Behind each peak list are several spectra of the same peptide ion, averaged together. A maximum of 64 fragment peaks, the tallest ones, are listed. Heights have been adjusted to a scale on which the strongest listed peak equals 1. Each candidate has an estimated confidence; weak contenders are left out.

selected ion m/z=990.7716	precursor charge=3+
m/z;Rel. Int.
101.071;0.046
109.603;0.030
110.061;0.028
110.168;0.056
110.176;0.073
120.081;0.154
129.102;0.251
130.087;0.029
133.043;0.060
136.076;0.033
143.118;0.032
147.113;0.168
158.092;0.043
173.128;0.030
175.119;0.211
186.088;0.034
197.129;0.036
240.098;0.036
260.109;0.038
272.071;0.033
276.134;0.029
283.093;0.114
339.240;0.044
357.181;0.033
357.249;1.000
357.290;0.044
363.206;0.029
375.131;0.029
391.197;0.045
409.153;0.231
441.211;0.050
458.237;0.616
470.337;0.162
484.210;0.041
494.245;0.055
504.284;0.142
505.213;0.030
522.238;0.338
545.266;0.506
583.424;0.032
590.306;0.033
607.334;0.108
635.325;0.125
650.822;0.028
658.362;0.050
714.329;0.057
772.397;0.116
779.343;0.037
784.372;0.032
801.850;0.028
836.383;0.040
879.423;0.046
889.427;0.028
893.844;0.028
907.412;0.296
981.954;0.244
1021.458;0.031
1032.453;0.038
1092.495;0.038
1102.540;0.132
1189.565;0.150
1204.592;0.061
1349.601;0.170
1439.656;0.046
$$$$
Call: KWDMQFAPSIC[Carbamidomethyl]QQ[Deamidated]C[Carbamidomethyl]SIGC[Carbamidomethyl]NISPGER, probability 50%; alternatively KWDMQFAPSIC[Carbamidomethyl]Q[Deamidated]QC[Carbamidomethyl]SIGC[Carbamidomethyl]NISPGER, probability 50%
From protein: NADH-quinone oxidoreductase subunit G (nuoG, P33602)
Residues: 218-242
Organism: Escherichia coli
What each peak is (best match): 175.12 [y1], 458.24 [y4], 545.27 [y5], 658.36 [y6], 772.40 [y7], 1102.54 [y10], 1189.57 [y11], 1349.60 [y12], 1032.45 [y18²⁺], 158.09 [b2²⁺], 836.38 [b6], 907.41 [b7], 1204.59 [b10], 441.21 [y4-NH3], 879.42 [a7], 375.13 [internal DMQ], 101.07 [immonium Q], 120.08 [immonium F], 133.04 [immonium C(cam)]

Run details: The biological source of the sample is Escherichia coli. Ions fragmented via HCD.